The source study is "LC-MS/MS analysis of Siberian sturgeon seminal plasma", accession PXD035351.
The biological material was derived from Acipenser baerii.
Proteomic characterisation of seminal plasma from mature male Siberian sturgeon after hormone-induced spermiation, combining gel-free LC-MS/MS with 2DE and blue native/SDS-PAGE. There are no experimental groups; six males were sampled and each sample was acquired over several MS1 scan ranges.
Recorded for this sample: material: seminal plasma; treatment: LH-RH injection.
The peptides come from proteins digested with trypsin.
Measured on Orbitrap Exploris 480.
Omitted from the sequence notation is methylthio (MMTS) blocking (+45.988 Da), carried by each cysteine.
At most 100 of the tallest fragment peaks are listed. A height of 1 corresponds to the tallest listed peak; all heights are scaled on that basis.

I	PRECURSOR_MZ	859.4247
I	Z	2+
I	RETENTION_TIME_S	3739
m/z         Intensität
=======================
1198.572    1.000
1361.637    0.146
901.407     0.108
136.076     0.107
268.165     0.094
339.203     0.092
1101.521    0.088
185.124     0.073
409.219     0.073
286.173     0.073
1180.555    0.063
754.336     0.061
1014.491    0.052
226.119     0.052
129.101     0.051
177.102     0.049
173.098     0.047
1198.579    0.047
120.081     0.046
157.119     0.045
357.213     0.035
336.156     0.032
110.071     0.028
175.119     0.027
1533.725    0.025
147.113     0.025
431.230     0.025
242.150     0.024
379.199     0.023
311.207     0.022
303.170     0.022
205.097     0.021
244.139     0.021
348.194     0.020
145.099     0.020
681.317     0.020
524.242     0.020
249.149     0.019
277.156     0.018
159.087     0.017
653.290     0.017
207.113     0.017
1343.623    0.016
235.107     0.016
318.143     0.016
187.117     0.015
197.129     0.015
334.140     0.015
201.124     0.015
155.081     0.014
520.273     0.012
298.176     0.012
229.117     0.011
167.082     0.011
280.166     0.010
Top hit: LATAYPSLFTEDSFR, 99%
Modifications: none
Formula: C79H116N18O25
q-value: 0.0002
Measured neutral mass: 1716.835 Da
Order taken from the database: L1-A2, S13-F14
Annotated peaks:
- 175.119: y1
- 409.219: y3
- 524.242: y4
- 653.290: y5
- 754.336: y6
- 901.407: y7
- 1014.491: y8
- 1101.521: y9
- 1198.572: y10
- 1361.637: y11
- 681.317: y11++
- 1533.725: y13
- 286.173: b3
- 357.213: b4
- 520.273: b5
- 1180.555: y10-H2O
- 1343.623: y11-H2O
- 268.165: b3-H2O
- 339.203: b4-H2O
- 201.124: internal-SL
- 207.113: internal-AY-CO
- 235.107: internal-AY
- 280.166: internal-PSL-H2O
- 298.176: internal-PSL
- 318.143: internal-TAY-H2O
- 336.156: internal-TAY
- 348.194: internal-SLF
- 120.081: imm. F
- 136.076: imm. Y